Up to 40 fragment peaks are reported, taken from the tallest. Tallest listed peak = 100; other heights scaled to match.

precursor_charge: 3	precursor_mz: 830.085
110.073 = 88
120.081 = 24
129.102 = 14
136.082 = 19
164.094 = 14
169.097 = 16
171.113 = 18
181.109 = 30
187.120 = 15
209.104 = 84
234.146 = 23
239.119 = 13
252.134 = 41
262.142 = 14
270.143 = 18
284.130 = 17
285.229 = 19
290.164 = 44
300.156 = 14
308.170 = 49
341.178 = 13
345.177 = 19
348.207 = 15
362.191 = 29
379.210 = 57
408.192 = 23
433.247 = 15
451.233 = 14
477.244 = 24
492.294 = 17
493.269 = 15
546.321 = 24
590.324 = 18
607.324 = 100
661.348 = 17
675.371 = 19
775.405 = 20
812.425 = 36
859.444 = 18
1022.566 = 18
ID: HAVAIDPATAEEFNPLHELAQSK
Confidence in the match: very strong, 99%
Mods: none; Theoretical neutral mass: 2487.2394 Da; Bonds covered: 12 of 22; From protein: 2-oxoglutarate dehydrogenase E1/E2 component (odhA, Q8NRC3); Protein positions: 912-934; Neutral mass: 2487.233 Da; Order taken from the database: H1-A2, P7-A8, T9-N14, P15-L16, A20-Q21, S22-K23
Fragment assignments:
b6 607.324
imm(H) 110.073
b2 209.104
b4 379.210
b3 308.170
b3-H2O 290.164
PAT-H2O internal 252.134
y7 812.425
a2 181.109
y5 546.321
PLHE internal 477.244
imm(F) 120.081
y2 234.146
b8 775.405
y3-NH3 345.177
y6 675.371
AV internal 171.113
PAT internal 270.143
y9 1022.566
b5 492.294
PA internal 169.097
PLH internal 348.207
y4 433.247
HELA internal 451.233
y1-H2O 129.102
AID internal 300.156

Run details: The sample originates from Corynebacterium glutamicum ATCC 13032. Sample conditions: strain: ATCC 13032; genotype: wild type; material: cells; medium: glucose minimal medium; time: late exponential phase; treatment: regular iron; dose: 36 µM iron. Digestion of the proteins employed trypsin. Analysis was carried out on TripleTOF 6600.